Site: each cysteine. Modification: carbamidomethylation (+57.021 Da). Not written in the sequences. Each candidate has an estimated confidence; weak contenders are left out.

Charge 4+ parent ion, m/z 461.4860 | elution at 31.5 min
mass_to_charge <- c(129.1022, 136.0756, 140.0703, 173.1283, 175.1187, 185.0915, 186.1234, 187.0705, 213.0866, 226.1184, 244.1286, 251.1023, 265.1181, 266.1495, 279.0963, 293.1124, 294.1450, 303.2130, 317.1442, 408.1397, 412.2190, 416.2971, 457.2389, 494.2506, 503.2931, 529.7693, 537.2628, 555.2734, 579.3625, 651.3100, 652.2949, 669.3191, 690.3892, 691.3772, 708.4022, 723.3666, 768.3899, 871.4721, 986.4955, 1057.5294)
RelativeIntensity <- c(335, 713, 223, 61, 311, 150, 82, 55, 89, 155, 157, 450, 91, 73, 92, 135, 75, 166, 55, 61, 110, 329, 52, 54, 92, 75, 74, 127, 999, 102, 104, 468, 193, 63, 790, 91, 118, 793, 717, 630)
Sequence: ETVDKNVADYEYLKR
Assignment confidence: 99%
PTMs: none
Formula: C81H127N21O28
Cleavages seen: 8 of 14
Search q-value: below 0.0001
Precursor neutral mass: 1841.915 Da
Peak labels: 579.3625 = y(4) | 871.4721 = y(6) | 708.4022 = y(5) | 986.4955 = y(7) | 136.0756 = imm(Y) | 1057.5294 = y(8) | 669.3191 = b(6)-18 | 251.1023 = DY-28 internal | 416.2971 = y(3) | 175.1187 = y(1) | 690.3892 = y(5)-18 | 303.2130 = y(2) | 244.1286 = DK internal | 293.1124 = YE internal | 555.2734 = b(5)-18 | 768.3899 = b(7)-18 | 279.0963 = DY internal | 265.1181 = YE-28 internal | 213.0866 = b(2)-18 | 691.3772 = y(5)-17 | 408.1397 = DYE internal | 187.0705 = AD internal | 457.2389 = VDKN internal

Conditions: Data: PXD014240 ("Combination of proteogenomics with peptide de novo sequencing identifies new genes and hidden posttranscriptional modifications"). In terms of species, the sample is from Sordaria macrospora. Sample details: strain: R19027 (wild type); genotype: wild type; genome: PRJNA391581; material: mycelium; time: 7 days; medium: BMM liquid medium; method: trypsin digestion, pH 8. Digestion protease: trypsin.